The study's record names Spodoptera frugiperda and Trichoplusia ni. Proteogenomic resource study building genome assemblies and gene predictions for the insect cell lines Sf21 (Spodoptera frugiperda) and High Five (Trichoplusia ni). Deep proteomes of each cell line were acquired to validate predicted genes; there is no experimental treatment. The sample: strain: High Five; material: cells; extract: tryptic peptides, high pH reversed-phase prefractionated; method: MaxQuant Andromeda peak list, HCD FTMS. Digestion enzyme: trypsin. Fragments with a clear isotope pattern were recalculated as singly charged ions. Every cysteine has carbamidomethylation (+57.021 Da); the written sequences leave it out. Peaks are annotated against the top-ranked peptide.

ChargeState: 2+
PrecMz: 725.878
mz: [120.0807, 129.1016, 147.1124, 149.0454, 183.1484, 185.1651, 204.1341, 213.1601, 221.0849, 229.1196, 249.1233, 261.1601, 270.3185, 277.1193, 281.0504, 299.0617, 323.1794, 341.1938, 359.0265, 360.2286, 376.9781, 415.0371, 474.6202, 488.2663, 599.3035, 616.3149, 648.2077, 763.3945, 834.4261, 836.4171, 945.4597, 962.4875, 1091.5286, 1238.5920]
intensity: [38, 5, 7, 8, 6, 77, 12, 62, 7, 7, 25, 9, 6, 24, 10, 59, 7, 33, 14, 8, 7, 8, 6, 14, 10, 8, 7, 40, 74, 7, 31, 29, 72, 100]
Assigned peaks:
* 147.1124 = y1
* 204.1341 = y2
* 341.1938 = y3
* 488.2663 = y4
* 616.3149 = y5
* 763.3945 = y6
* 834.4261 = y7
* 962.4875 = y8
* 1091.5286 = y9
* 1238.5920 = y10
* 213.1601 = b2
* 360.2286 = b3
* 129.1016 = y1-H2O
* 945.4597 = y8-NH3
* 185.1651 = a2
* 249.1233 = internal-FE-CO
* 261.1601 = internal-LF
* 277.1193 = internal-FE
* 120.0807 = F immonium
Candidates, best first:
1) VLFEQAFQFHGK [secure, 99%]
Theoretical neutral mass: 1449.7405 Da
Matched intensity: 80%
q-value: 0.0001
Observed mass: 1449.741 Da
Stretches of unproven order: V1-L2